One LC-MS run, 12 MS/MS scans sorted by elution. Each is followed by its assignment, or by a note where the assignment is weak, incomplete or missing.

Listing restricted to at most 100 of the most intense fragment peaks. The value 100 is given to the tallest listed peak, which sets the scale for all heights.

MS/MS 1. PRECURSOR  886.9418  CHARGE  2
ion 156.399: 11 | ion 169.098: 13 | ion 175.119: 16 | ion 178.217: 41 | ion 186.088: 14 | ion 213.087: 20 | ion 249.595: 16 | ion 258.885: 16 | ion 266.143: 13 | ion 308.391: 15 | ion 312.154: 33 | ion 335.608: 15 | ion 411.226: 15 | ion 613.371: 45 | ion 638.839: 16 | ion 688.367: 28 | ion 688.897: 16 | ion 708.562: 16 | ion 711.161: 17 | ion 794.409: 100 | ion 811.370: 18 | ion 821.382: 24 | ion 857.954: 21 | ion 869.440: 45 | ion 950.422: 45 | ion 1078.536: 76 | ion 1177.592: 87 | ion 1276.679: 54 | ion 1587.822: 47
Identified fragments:
y(1): 175.119
b(2): 186.088
internal PD: 213.087
internal PDV: 312.154
internal PDVV: 411.226
y(10)²⁺: 638.839
y(11)²⁺: 688.367
y(13)²⁺: 794.409
y(6): 821.382
y(7): 950.422
y(8): 1078.536
y(9): 1177.592
y(10): 1276.679
y(13): 1587.822
Best candidate: GQPDVVVKED(-h2o)EEYKR, probability 0.60 or GQPDVVVKEDE(-h2o)EYKR, probability 0.15 or GQPDVVVKEDEE(-h2o)YKR, probability 0.15 or something unlisted, probability 0.10
Protein: Acetyl-CoA acetyltransferase, mitochondrial (ACAT1, P24752)

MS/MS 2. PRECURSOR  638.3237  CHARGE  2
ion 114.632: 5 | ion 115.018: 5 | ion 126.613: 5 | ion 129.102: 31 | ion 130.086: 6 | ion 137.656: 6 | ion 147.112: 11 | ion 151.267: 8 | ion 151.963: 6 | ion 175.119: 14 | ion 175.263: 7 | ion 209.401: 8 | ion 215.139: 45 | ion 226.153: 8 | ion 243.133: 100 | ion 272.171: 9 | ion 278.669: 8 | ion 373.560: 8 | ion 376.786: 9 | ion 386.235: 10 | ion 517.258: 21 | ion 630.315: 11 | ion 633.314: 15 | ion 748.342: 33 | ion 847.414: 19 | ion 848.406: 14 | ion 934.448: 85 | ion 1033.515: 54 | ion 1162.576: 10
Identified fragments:
y(1)-H2O: 129.102
y(1)-NH3: 130.086
y(1): 147.112
a(2): 215.139
b(2): 243.133
y(3)-NH3: 386.235
y(9)²⁺: 517.258
y(5): 633.314
y(6): 748.342
y(7): 847.414
y(8): 934.448
y(9): 1033.515
y(10): 1162.576
Best candidate: LEVSVDS(fo)DQKK, probability 0.85 or something unlisted, probability 0.15
Modified residues: formylation on S7
Mass error: -2.0 ppm
Bond coverage: 7 of 10
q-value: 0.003
Protein: Integrin alpha-V (ITGAV, P06756)

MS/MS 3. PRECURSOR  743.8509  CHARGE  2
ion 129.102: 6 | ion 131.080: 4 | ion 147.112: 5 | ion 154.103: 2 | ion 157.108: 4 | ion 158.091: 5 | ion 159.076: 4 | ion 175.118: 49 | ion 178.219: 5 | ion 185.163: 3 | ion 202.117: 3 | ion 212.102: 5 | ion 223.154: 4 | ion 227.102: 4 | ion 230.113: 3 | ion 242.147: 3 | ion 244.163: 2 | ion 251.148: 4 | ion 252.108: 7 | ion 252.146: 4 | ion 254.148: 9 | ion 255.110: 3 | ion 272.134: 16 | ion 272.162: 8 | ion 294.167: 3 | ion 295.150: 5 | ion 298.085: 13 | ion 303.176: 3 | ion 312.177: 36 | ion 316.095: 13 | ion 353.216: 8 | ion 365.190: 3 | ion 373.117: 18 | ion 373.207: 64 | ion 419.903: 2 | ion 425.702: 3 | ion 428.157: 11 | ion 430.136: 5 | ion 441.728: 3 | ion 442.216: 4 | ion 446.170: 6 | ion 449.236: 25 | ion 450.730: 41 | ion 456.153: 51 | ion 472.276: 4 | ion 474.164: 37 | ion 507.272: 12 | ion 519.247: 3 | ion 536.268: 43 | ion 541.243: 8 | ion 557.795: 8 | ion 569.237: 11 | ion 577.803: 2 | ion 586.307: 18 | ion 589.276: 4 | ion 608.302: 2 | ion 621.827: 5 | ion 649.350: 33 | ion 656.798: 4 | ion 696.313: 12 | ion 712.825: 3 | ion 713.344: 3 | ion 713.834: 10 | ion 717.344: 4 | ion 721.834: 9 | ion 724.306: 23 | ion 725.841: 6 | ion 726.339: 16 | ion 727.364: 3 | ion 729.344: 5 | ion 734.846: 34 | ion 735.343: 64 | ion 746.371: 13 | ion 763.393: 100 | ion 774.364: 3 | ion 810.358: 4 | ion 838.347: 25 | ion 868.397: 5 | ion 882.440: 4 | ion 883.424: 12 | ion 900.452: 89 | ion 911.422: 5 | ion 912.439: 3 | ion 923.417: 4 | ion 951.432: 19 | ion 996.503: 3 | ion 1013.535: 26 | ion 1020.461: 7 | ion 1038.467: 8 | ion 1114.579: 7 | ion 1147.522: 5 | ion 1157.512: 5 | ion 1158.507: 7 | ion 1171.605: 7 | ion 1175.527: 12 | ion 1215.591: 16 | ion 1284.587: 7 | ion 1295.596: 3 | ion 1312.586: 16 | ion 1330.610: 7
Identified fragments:
internal GT-CO: 131.080
y(1)-H2O: 157.108
y(1)-NH3: 158.091
internal GT: 159.076
y(1): 175.118
internal TAG-H2O: 212.102
internal LH-CO: 223.154
internal TAG: 230.113
internal LH: 251.148
internal HN: 252.108
internal GTL-H2O: 254.148
internal GTL: 272.162
y(2)-H2O: 294.167
y(2)-NH3: 295.150
b(3)-H2O: 298.085
y(2): 312.177
b(3): 316.095
internal LHN: 365.190
b(4): 373.117
y(7)-H2O²⁺: 441.728
y(7)-NH3²⁺: 442.216
a(5): 446.170
y(3): 449.236
y(7)²⁺: 450.730
b(5)-H2O: 456.153
b(5): 474.164
y(8)²⁺: 507.272
y(4): 536.268
y(9)²⁺: 557.795
b(6)-H2O: 569.237
y(10)²⁺: 586.307
y(11)²⁺: 621.827
y(5): 649.350
b(12)²⁺: 656.798
a(7): 696.313
b(7): 724.306
parent-H2O²⁺: 734.846
parent-NH3²⁺: 735.343
y(6)-NH3: 746.371
y(6): 763.393
a(8): 810.358
b(8): 838.347
y(7)-H2O: 882.440
y(7)-NH3: 883.424
y(7): 900.452
b(9): 951.432
y(8)-NH3: 996.503
y(8): 1013.535
b(10)-H2O: 1020.461
b(10): 1038.467
y(9): 1114.579
a(11): 1147.522
b(11)-H2O: 1157.512
b(11)-H2O M+1: 1158.507
y(10): 1171.605
b(11): 1175.527
a(12): 1284.587
b(12): 1312.586
Best candidate: C(pyrocam)TAGTLHNLSHHR, probability 0.75 or something unlisted, probability 0.25

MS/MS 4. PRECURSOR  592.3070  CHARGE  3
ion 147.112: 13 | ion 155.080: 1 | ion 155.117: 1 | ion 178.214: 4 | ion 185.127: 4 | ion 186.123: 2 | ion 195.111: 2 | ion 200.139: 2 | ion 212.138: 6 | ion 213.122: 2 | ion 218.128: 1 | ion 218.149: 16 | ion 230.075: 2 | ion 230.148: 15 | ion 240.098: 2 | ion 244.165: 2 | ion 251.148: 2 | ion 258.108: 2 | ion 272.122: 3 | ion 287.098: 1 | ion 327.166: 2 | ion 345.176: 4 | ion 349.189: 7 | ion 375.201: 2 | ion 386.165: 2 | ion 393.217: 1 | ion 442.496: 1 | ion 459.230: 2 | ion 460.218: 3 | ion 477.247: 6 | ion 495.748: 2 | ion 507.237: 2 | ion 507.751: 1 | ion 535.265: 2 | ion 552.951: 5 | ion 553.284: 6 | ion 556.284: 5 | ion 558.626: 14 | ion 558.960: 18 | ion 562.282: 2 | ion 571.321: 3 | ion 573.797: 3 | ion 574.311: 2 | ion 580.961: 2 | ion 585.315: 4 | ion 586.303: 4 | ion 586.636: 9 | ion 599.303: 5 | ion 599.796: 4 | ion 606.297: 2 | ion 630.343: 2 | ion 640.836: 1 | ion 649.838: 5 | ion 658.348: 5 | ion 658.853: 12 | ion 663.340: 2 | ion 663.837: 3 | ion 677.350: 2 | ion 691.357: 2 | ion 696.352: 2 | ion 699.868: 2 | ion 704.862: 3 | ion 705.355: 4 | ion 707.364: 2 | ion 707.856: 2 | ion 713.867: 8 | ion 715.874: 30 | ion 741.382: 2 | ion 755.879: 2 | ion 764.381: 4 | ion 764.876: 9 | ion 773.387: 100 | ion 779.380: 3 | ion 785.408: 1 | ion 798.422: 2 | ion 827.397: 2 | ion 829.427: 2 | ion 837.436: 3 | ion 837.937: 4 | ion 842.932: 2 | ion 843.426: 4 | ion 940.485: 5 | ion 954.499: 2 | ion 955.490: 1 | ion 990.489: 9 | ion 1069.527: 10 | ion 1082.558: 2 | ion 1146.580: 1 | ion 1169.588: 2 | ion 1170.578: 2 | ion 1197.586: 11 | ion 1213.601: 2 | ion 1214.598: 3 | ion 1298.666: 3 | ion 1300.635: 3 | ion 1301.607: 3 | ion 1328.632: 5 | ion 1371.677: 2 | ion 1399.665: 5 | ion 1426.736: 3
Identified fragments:
y(1): 147.112
y(2)-H2O: 200.139
b(2)-H2O: 212.138
b(2)-NH3: 213.122
y(2): 218.149
internal DN: 230.075
b(2): 230.148
internal EQ-H2O: 240.098
internal EQ: 258.108
internal PSS: 272.122
internal DNG: 287.098
b(3)-H2O: 327.166
b(3): 345.176
y(3): 349.189
b(7)²⁺: 393.217
y(4)-NH3: 460.218
y(4): 477.247
y(9)²⁺: 495.748
y(15)³⁺: 558.626
y(15)³⁺ M+1: 558.960
y(10)²⁺: 573.797
b(11)²⁺: 585.315
parent-H2O³⁺: 586.303
parent-NH3³⁺: 586.636
y(5): 606.297
y(11)²⁺: 630.343
b(12)-H2O²⁺: 640.836
b(12)²⁺: 649.838
y(12)²⁺: 658.853
b(13)-H2O²⁺: 704.862
b(13)-NH3²⁺: 705.355
y(13)-NH3²⁺: 707.364
b(13)²⁺: 713.867
y(13)²⁺: 715.874
y(14)-H2O²⁺: 764.381
y(14)-NH3²⁺: 764.876
y(14)²⁺: 773.387
b(14)²⁺: 779.380
y(15)²⁺: 837.436
y(15)²⁺ M+1: 837.937
y(9): 990.489
y(10): 1146.580
b(12): 1298.666
b(13): 1426.736
Best candidate: TKDNGIRPSSLEQMAK, probability 0.99
Modified residues: none
Mass error: -2.9 ppm
Bond coverage: 12 of 15
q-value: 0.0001
Protein: Trifunctional enzyme subunit beta, mitochondrial (HADHB, P55084)

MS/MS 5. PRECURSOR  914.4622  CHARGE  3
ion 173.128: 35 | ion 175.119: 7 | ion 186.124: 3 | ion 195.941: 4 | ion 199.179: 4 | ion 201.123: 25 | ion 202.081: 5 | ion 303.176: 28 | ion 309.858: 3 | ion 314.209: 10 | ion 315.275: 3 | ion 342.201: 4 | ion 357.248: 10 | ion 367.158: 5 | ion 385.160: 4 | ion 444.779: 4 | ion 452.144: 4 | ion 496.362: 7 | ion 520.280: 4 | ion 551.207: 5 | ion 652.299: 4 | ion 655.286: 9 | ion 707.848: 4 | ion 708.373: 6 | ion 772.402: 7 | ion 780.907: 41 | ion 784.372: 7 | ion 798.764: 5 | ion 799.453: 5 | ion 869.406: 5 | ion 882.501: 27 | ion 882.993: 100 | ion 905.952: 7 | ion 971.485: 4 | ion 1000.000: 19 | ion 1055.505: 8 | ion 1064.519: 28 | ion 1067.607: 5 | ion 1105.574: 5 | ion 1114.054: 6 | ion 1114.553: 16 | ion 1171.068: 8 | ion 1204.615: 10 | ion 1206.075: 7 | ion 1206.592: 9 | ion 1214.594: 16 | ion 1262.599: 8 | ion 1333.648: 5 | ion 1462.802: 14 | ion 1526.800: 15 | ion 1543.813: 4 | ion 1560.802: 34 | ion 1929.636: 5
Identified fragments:
a(2): 173.128
b(2): 201.123
internal SN: 202.081
b(3): 314.209
y(6)²⁺: 342.201
y(3): 357.248
y(13)-NH3²⁺: 772.402
y(13)²⁺: 780.907
y(17)²⁺: 971.485
y(18)²⁺: 1000.000
y(19)-H2O²⁺: 1055.505
y(19)²⁺: 1064.519
y(9): 1067.607
y(20)²⁺: 1114.054
y(21)²⁺: 1171.068
y(22)-NH3²⁺: 1206.075
y(22)²⁺: 1214.594
y(23)-NH3²⁺: 1262.599
y(13): 1560.802
Best candidate: SLLSNVEGD(-h2o)NAVPMQHNNRPTQPLK, probability 0.35 or something unlisted, probability 0.65

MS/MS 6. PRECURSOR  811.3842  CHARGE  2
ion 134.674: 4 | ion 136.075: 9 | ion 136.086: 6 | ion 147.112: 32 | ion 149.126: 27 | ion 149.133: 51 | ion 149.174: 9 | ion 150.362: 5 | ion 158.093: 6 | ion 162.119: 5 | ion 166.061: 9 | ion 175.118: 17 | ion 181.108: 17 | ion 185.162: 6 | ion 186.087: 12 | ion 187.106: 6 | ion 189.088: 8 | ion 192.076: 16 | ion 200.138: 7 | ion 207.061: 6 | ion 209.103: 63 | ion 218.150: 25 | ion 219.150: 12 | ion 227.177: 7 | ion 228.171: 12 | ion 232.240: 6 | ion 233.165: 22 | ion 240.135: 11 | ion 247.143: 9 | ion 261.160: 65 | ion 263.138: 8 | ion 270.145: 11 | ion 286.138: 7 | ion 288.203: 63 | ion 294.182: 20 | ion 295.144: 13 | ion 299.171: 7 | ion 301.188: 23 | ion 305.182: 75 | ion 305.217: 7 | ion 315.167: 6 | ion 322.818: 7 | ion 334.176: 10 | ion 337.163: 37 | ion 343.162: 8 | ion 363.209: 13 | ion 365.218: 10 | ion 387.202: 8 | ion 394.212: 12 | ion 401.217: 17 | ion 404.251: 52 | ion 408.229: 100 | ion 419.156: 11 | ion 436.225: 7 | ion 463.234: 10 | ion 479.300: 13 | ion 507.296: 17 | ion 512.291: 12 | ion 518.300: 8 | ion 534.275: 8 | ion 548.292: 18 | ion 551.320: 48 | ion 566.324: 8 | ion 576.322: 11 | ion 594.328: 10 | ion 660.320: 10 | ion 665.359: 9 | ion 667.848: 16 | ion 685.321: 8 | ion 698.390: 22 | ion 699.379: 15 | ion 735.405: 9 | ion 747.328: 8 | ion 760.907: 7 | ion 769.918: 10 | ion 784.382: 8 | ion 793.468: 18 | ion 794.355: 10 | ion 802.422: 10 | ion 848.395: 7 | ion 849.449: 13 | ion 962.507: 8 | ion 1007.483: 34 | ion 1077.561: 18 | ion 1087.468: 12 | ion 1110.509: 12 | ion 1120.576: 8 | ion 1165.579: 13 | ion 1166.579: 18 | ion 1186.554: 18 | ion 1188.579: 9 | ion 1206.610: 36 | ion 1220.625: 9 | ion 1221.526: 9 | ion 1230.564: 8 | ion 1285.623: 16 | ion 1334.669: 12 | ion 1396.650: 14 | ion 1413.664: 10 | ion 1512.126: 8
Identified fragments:
immonium Y: 136.075
y(1): 147.112
a(2): 181.108
y(2)-H2O: 200.138
b(2): 209.103
y(2): 218.150
b(3): 337.163
y(3): 365.218
b(4): 436.225
y(4): 512.291
y(9): 1087.468
y(10): 1186.554
y(11): 1285.623
y(12)-NH3: 1396.650
y(12): 1413.664
Best candidate: AHQVVED(-h2o)GYEFFAK, probability 0.60 or AHQVVE(-h2o)DGYEFFAK, probability 0.15 or AHQVVEDGYE(-h2o)FFAK, probability 0.15

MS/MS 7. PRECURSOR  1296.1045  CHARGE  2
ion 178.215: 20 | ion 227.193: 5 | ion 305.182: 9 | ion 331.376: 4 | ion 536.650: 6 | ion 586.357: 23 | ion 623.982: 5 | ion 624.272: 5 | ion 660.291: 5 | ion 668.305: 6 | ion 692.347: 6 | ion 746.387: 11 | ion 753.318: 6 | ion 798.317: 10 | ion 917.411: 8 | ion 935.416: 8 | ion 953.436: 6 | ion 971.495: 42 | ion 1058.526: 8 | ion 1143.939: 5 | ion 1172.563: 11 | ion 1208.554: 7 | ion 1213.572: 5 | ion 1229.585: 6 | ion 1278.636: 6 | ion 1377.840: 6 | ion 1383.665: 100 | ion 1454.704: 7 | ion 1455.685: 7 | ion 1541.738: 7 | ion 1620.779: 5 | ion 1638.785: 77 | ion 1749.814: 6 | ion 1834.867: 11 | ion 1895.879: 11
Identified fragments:
y(3): 305.182
y(6): 586.357
y(16)²⁺: 692.347
y(7): 746.387
b(10)-H2O: 935.416
b(10): 953.436
y(10): 971.495
y(11): 1058.526
y(13): 1172.563
b(13): 1208.554
y(14): 1229.585
y(16): 1383.665
y(17): 1454.704
y(18): 1541.738
y(19)-H2O: 1620.779
y(19): 1638.785
y(20)-H2O: 1749.814
y(22): 1895.879
Best candidate: SISSSSFGAEPSAPGGGGSPGAC(cam)PALGTK, probability 0.90
Modified residues: carbamidomethylation on C23
Mass error: -1.0 ppm
Bond coverage: 12 of 28
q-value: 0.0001
Protein: Reticulon-3 (RTN3, O95197)

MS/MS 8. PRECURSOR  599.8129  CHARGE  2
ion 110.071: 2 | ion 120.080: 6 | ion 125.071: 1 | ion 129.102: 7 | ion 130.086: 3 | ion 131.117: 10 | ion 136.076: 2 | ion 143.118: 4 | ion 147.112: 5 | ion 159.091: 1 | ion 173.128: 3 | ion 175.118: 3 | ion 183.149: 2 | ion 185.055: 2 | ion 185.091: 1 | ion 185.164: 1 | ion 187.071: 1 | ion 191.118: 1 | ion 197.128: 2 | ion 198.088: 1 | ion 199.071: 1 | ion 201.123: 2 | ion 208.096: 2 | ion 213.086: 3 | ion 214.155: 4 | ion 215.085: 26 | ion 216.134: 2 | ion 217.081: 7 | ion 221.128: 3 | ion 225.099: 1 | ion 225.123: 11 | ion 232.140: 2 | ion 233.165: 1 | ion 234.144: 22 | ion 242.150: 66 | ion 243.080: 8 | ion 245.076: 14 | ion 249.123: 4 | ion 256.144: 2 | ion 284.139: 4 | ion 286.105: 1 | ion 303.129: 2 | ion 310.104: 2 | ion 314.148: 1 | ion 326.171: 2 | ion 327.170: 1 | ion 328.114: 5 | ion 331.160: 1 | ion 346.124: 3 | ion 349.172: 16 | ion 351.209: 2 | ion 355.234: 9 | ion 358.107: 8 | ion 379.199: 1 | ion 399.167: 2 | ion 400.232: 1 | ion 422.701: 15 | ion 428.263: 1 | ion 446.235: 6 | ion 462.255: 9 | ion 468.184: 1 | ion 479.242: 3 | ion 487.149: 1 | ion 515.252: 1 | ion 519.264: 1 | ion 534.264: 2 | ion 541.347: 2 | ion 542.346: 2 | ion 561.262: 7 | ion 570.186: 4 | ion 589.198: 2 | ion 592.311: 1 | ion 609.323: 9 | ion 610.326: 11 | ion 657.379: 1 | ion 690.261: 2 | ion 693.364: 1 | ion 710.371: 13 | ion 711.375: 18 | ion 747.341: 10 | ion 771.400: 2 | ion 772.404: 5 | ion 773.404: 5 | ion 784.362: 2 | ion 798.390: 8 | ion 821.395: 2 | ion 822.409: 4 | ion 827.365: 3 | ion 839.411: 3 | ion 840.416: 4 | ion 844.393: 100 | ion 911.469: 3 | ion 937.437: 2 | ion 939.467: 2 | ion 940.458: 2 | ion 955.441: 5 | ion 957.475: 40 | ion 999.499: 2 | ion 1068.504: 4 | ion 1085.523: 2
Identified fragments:
immonium W: 159.091
y(1): 175.118
a(2): 214.155
b(2)-NH3: 225.123
y(2): 232.140
b(2): 242.150
internal PW-CO: 256.144
internal PW: 284.139
b(3): 355.234
internal PWD: 399.167
y(7)²⁺: 422.701
y(4): 446.235
y(8)²⁺: 479.242
y(9)-H2O²⁺: 534.264
y(5): 561.262
y(6): 747.341
y(7)-NH3: 827.365
y(7): 844.393
y(8)-H2O: 939.467
y(8)-NH3: 940.458
y(8): 957.475
y(9)-NH3: 1068.504
Best candidate: IQLPWDS(fo)VGR, probability 0.85 or something unlisted, probability 0.15
Modified residues: formylation on S7
Mass error: -2.5 ppm
Bond coverage: 7 of 9
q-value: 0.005
Protein: Hydroxymethylglutaryl-CoA synthase, mitochondrial (HMGCS2, P54868)

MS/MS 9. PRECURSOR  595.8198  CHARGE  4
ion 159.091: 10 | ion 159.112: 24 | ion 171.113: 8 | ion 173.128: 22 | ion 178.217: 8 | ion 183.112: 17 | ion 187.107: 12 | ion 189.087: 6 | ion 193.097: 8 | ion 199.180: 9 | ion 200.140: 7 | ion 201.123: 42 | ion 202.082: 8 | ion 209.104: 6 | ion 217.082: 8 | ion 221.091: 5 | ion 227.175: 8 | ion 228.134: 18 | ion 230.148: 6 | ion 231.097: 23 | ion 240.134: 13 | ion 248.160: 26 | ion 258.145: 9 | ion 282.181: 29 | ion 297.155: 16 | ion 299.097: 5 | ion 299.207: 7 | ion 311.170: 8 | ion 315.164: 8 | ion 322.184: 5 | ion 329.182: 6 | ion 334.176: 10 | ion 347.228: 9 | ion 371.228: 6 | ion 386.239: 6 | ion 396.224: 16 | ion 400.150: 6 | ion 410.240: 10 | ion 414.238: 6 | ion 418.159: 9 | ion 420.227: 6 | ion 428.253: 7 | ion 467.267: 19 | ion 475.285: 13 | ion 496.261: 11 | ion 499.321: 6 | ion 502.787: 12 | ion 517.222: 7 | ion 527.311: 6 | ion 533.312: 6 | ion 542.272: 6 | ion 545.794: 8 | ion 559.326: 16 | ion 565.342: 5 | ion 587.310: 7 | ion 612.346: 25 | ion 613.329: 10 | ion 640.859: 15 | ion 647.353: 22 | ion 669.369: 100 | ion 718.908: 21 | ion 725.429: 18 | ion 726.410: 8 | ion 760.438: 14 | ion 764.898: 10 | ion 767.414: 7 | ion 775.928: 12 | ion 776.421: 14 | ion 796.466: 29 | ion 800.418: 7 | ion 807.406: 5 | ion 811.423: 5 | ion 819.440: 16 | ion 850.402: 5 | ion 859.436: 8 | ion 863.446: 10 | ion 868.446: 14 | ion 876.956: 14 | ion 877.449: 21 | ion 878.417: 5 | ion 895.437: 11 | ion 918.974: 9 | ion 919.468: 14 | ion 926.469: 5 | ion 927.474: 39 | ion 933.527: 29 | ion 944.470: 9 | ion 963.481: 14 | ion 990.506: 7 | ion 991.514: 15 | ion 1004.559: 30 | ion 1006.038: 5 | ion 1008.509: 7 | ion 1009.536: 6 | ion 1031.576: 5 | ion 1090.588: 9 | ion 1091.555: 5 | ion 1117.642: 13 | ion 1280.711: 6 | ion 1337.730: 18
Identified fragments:
internal SV-CO: 159.112
internal VA: 171.113
a(2): 173.128
b(2)-H2O: 183.112
internal SV: 187.107
internal TS(fo)-CO: 189.087
internal GY-CO: 193.097
internal QV-CO: 200.140
b(2): 201.123
internal SN: 202.082
internal AH: 209.104
internal TS(fo): 217.082
internal GY: 221.091
internal QV: 228.134
y(2)-H2O: 230.148
internal SVA-H2O: 240.134
y(2): 248.160
internal SVA: 258.145
b(3)-H2O: 282.181
internal QVT-H2O: 311.170
internal SVAG: 315.164
internal LAH: 322.184
internal QVT: 329.182
internal GYL: 334.176
y(3): 347.228
b(4): 371.228
b(5)-H2O: 410.240
internal TS(fo)SN: 418.159
b(5): 428.253
y(8)²⁺: 467.267
y(4): 475.285
a(6): 499.321
y(9)²⁺: 502.787
b(6): 527.311
y(21)⁴⁺: 545.794
y(10)²⁺: 559.326
y(5): 612.346
y(11)²⁺: 640.859
y(12)²⁺: 669.369
y(13)²⁺: 718.908
y(6): 725.429
y(14)-NH3²⁺: 767.414
y(14)²⁺: 775.928
y(7): 796.466
y(15)²⁺: 819.440
y(16)-NH3²⁺: 868.446
y(16)²⁺: 876.956
y(17)-NH3²⁺: 918.974
y(17)-NH3²⁺ M+1: 919.468
y(17)²⁺: 927.474
y(8): 933.527
b(10): 944.470
y(9): 1004.559
b(20)-H2O²⁺: 1008.509
y(21)²⁺: 1090.588
y(10): 1117.642
y(11): 1280.711
y(12): 1337.730
Best candidate: ISVAGVTS(fo)SNVGYLAHAIHQVTK, probability 0.80 or ISVAGVTSS(fo)NVGYLAHAIHQVTK, probability 0.05 or something unlisted, probability 0.15
Protein: Aspartate aminotransferase, mitochondrial (GOT2, P00505)

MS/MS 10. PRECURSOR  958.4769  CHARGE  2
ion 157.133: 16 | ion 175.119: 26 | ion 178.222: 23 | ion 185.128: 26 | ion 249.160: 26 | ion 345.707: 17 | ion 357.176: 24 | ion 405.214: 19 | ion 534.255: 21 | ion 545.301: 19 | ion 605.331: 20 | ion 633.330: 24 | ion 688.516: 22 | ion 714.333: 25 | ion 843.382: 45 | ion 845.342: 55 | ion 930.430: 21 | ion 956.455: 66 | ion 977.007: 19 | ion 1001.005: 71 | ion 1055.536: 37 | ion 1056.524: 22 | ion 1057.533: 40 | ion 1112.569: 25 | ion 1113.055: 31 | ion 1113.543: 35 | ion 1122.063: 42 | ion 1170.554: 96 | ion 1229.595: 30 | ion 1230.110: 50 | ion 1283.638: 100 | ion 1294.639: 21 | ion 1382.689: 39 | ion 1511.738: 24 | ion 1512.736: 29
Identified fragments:
y(1): 175.119
a(2): 249.160
internal QEV: 357.176
b(3): 405.214
b(4): 534.255
a(5): 605.331
b(5): 633.330
y(6): 714.333
y(7): 843.382
y(8): 956.455
y(9): 1055.536
y(10): 1170.554
y(11): 1283.638
y(12): 1382.689
y(13): 1511.738
y(13) M+1: 1512.736
Best candidate: YLQEVIDVLETD(-h2o)GHFR, probability 0.60 or YLQEVIDVLET(-h2o)DGHFR, probability 0.25 or something unlisted, probability 0.15
Protein: Nucleobindin-1 (NUCB1, Q02818)

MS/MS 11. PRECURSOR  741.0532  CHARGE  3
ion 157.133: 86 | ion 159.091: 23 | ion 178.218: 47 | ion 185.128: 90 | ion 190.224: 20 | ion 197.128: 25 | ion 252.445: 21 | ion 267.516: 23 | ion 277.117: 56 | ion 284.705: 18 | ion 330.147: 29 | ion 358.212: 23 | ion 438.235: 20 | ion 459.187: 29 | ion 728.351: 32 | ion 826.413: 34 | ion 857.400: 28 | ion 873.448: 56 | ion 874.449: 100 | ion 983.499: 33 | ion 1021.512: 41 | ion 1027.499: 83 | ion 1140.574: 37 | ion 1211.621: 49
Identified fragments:
a(2): 157.133
immonium W: 159.091
b(2): 185.128
y(6): 728.351
y(7): 857.400
b(16)²⁺: 873.448
y(17)²⁺: 983.499
y(9): 1027.499
y(10): 1140.574
y(11): 1211.621
Best candidate: ALAPTWEQLALGLEHS(fo)ETVK, probability 0.25 or ALAPTWEQLALGLEHSET(fo)VK, probability 0.10 or something unlisted, probability 0.65

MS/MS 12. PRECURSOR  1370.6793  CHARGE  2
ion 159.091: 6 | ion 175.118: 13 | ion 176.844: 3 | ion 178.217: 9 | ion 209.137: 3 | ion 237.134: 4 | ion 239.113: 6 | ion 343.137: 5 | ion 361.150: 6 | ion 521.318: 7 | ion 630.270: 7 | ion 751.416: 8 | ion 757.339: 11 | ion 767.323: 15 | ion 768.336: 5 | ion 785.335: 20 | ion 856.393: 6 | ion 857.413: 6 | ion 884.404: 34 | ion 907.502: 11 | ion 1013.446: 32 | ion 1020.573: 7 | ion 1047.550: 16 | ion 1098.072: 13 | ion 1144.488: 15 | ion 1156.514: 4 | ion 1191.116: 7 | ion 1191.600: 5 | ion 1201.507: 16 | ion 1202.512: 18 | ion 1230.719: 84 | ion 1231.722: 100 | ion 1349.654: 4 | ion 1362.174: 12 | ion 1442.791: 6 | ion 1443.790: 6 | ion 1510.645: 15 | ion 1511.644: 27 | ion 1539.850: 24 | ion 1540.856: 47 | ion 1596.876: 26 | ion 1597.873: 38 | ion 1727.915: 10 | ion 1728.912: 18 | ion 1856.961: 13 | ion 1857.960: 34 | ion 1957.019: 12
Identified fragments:
immonium W: 159.091
y(1): 175.118
internal HV: 237.134
internal TH: 239.113
b(3)-H2O: 343.137
b(3): 361.150
y(4): 521.318
b(5)-H2O: 630.270
y(6): 751.416
a(6): 757.339
b(6)-H2O: 767.323
b(6): 785.335
b(7): 884.404
y(8): 907.502
b(8): 1013.446
y(9): 1020.573
b(9): 1144.488
b(10): 1201.507
b(10) M+1: 1202.512
y(11): 1230.719
y(11) M+1: 1231.722
parent-NH3²⁺: 1362.174
y(13): 1442.791
y(13) M+1: 1443.790
b(13): 1510.645
b(13) M+1: 1511.644
y(14): 1539.850
y(15): 1596.876
y(15) M+1: 1597.873
y(16): 1727.915
y(16) M+1: 1728.912
y(17): 1856.961
Best candidate: SSWWTHVEMGPPDPILGVTEAFKR, probability 0.99
Modified residues: none
Mass error: -1.4 ppm
Bond coverage: 13 of 23
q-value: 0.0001
Protein: Aspartate aminotransferase, mitochondrial (GOT2, P00505)

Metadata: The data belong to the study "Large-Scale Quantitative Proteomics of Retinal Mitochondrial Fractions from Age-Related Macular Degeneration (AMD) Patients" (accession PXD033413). The sample was taken from Homo sapiens. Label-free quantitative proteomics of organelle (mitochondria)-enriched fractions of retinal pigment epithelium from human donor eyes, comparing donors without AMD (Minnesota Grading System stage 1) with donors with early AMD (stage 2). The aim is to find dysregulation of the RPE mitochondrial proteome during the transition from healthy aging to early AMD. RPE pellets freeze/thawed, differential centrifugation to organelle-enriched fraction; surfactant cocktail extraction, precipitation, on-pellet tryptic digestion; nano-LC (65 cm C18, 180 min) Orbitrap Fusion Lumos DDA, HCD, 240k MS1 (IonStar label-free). Recorded for this sample: material: retinal pigment epithelium, organelle-enriched fraction; clinical group: no AMD (Minnesota Grading System stage 1). Cleaved with trypsin. The peptides were measured on Orbitrap Fusion Lumos.